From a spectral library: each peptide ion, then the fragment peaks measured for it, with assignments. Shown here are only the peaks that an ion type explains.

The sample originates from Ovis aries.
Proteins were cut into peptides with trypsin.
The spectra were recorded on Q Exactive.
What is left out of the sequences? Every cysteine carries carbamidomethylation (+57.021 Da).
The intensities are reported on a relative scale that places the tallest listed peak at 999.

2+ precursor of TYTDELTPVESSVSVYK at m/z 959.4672
147.1126; 102 y1+
169.1337; 36 int. PV-CO
197.1288; 42 int. PV
215.1391; 129 int. LT
217.0820; 129 int. TD
237.1230; 480 a2+
243.1341; 97 int. EL
245.0764; 118 int. DE
247.1078; 35 b2-H2O+
265.1186; 180 b2+
298.1786; 29 int. TPV
310.1758; 133 y2+
326.1713; 203 int. PVE
328.1144; 48 int. TDE-H2O
346.1255; 107 int. TDE
362.1354; 37 int. YTD-H2O
380.1470; 35 int. YTD
413.2030; 91 int. PVES
459.2112; 34 int. TDEL
463.1813; 42 b4-H2O+
496.2789; 179 y4+
592.2278; 63 b5-H2O+
595.3460; 39 y5+
682.3694; 36 y6+
705.3042; 33 b6-H2O+
769.4044; 145 y7+
898.4610; 98 y8+
1094.5765; 999 y10+
1195.6199; 312 y11+
ID confidence: 95%

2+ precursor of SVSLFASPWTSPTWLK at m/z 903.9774
129.1024; 150 y1-H2O+
130.0864; 87 y1-NH3+
147.1122; 167 y1+
159.0912; 93 imm(W)
159.1127; 239 a2+
187.1082; 283 b2+
256.1293; 258 b3-H2O+
274.1401; 199 b3+
369.2150; 106 b4-H2O+
385.1855; 80 int. PWT
644.3779; 526 y5+
731.4133; 104 y6+
832.4579; 115 y7+
1115.5900; 999 y9+
1273.6521; 368 y11+
ID confidence: 99%